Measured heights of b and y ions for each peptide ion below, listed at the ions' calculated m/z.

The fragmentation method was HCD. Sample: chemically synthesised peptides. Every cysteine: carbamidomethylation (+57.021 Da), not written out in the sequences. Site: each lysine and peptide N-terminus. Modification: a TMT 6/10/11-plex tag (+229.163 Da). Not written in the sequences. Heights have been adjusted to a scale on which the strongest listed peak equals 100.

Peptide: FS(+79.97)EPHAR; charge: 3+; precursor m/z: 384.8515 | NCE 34
(175.119,27) y1
(192.111,31) y3++
(240.638,83) y4++
(246.156,69) y2
(377.239,19) b1
(383.215,100) y3
(480.268,41) y4

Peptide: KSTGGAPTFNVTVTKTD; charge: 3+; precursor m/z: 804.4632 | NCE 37
(235.092,2) y2
(294.218,5) b1++
(337.734,3) b2++
(388.258,6) b3++
(416.768,10) b4++
(445.279,55) b5++
(480.798,100) b6++
(529.324,19) b7++
(579.848,70) b8++
(587.428,19) b1
(592.350,26) y3
(653.382,19) b9++
(674.460,5) b2
(693.398,50) y4
(710.403,52) b10++
(759.938,5) b11++
(792.466,26) y5
(810.461,1) b12++
(832.529,7) b4
(889.551,23) b5
(893.514,39) y6
(960.588,36) b6
(992.583,9) y7
(1106.625,6) y8
(1158.688,5) b8
(1253.694,3) y9
(1305.757,1) b9
(1419.800,3) b10
(1451.794,1) y11

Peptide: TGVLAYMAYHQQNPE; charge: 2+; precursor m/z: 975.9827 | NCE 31
(245.113,24) y2
(331.218,6) b1
(359.156,7) y3
(388.239,4) b2
(487.215,3) y4
(487.308,14) b3
(600.392,14) b4
(615.273,4) y5
(668.850,26) b10++
(671.429,23) b5
(732.879,66) b11++
(752.332,11) y6
(796.908,69) b12++
(834.492,22) b6
(853.930,100) b13++
(902.456,9) b14++
(915.396,2) y7
(965.533,19) b7
(986.433,2) y8
(1036.570,42) b8
(1117.473,2) y9
(1199.633,35) b9
(1336.692,11) b10
(1464.751,4) b11
(1592.809,1) b12

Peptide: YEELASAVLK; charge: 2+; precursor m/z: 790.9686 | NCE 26
(376.276,100) y1
(393.234,53) b1
(489.360,87) y2
(522.276,61) b2
(588.428,51) y3
(651.319,70) b3
(659.465,44) y4
(746.497,75) y5
(764.403,67) b4
(817.534,84) y6
(835.440,79) b5
(922.472,48) b6
(930.619,52) y7
(993.509,38) b7
(1059.661,46) y8
(1092.578,66) b8
(1188.704,46) y9
(1205.661,47) b9

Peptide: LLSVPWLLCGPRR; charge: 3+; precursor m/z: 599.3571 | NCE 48
(175.119,69) y1
(243.151,2) y4++
(323.166,2) y5++
(343.254,72) b1
(379.708,3) y6++
(428.273,3) y3
(436.250,2) y7++
(456.338,85) b2
(485.294,4) y4
(529.290,2) y8++
(543.370,100) b3
(577.816,7) y9++
(642.439,55) b4
(645.325,4) y5
(739.492,2) b5
(758.409,4) y6
(811.476,3) b12++
(871.493,2) y7
(925.571,3) b6
(1057.572,1) y8
(1154.625,2) y9

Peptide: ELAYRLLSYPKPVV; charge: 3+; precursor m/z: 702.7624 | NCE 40
(217.155,12) y2
(314.207,53) y3
(359.213,56) b1
(384.763,4) y5++
(431.753,51) b5++
(472.297,41) b2
(488.295,7) b6++
(543.334,100) b3
(544.837,8) b7++
(588.353,28) b8++
(669.885,27) b9++
(671.465,23) y4
(706.397,36) b4
(718.411,21) b10++
(768.518,83) y5
(782.477,13) y11++
(817.995,22) y12++
(862.498,6) b5
(874.537,17) y13++
(897.040,4) b11++
(931.581,26) y6
(975.582,67) b6
(1018.613,18) y7
(1088.667,4) b7
(1131.698,8) y8
(1175.699,9) b8
(1244.782,5) y9
(1338.762,16) b9
(1435.815,3) b10

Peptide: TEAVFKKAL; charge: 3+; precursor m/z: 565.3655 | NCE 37
(132.102,6) y1
(203.139,7) y2
(331.218,58) b1
(459.331,21) y4++
(460.260,95) b2
(531.298,77) b3
(532.865,63) y5++
(560.397,69) y3
(567.850,52) b6++
(582.399,38) y6++
(617.918,94) y7++
(630.366,74) b4
(682.439,100) y8++
(746.479,17) b7++
(777.434,27) b5
(917.655,10) y4
(1064.723,21) y5
(1134.692,8) b6
(1163.792,10) y6

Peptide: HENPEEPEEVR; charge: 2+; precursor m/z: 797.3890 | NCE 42
(175.119,78) y1
(274.187,100) y2
(367.229,72) b1
(403.230,27) y3
(418.709,11) b5++
(483.230,5) b6++
(496.272,54) b2
(610.315,72) b3
(629.325,98) y5
(707.367,4) b4
(758.368,28) y6
(836.410,27) b5
(887.411,5) y7
(965.453,28) b6
(984.463,41) y8
(1098.506,25) y9
(1191.548,4) b8
(1227.549,15) y10
(1320.591,4) b9

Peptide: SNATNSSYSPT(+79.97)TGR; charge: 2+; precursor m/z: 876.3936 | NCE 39
(175.119,59) y1
(232.140,36) y2
(317.202,36) b1
(333.188,66) y3
(431.245,58) b2
(502.282,43) b3
(603.330,45) b4
(717.373,39) b5
(804.405,56) b6
(891.437,83) b7
(1054.500,52) b8
(1141.532,100) b9

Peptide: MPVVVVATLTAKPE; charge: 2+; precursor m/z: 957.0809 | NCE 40
(245.113,5) y2
(361.211,100) b1
(458.263,15) b2
(557.332,41) b3
(602.371,15) y3
(656.400,45) b4
(673.408,13) y4
(755.469,32) b5
(774.456,9) y5
(854.537,19) b6
(887.540,5) y6
(925.574,12) b7
(988.588,4) y7
(1026.622,4) b8
(1059.625,4) y8
(1240.754,2) b10

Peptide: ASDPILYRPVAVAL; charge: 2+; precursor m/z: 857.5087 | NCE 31
(203.139,2) y2
(301.207,10) b1
(388.239,5) b2
(503.266,100) b3
(569.366,2) y6
(573.329,8) b8++
(600.319,1) b4
(671.390,1) b10++
(706.909,4) b11++
(707.409,2) y13++
(713.403,5) b5
(725.467,1) y7
(756.443,8) b12++
(791.961,8) b13++
(826.487,5) b6
(888.530,2) y8
(989.551,1) b7
(1001.614,1) y9
(1211.751,36) y11
(1326.778,1) y12
(1413.810,2) y13